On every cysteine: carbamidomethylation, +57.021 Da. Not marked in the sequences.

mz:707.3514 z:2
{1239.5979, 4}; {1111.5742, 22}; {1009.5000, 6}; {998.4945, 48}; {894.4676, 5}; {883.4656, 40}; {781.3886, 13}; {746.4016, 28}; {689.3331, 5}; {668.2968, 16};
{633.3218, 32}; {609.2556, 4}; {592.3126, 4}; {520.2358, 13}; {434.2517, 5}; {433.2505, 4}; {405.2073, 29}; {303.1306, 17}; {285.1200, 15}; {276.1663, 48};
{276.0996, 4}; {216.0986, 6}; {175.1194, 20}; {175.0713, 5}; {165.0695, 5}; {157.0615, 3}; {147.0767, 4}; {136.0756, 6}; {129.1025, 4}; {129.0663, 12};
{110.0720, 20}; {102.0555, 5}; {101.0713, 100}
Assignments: {"101.0713": "imm Q", "102.0555": "imm E", "110.0720": "imm H", "147.0767": "a2+", "157.0615": "b2-H2O+", "175.0713": "b2+", "175.1194": "y1+", "216.0986": "int SQ", "276.1663": "y2+", "285.1200": "b3-H2O+", "303.1306": "b3+", "405.2073": "y3+", "520.2358": "y4+", "633.3218": "y5+", "668.2968": "b6+", "746.4016": "y6+", "781.3886": "b7+", "883.4656": "y7+", "894.4676": "b8+", "998.4945": "y8+", "1009.5000": "b9+", "1111.5742": "y9+", "1239.5979": "b11+"}
Sequence: SSQIDHLLDETR (prob. 99%)
Mods: none | Precursor error: -0.9 ppm | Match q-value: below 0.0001 | Observed mass: 1412.688 Da | Residues the ladder does not order: none

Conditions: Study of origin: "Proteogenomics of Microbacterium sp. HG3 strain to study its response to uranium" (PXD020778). The specimen is from Microbacterium sp. Sample details: strain: HG3. Enzyme used for proteolysis: trypsin. Instrument | Q Exactive HF.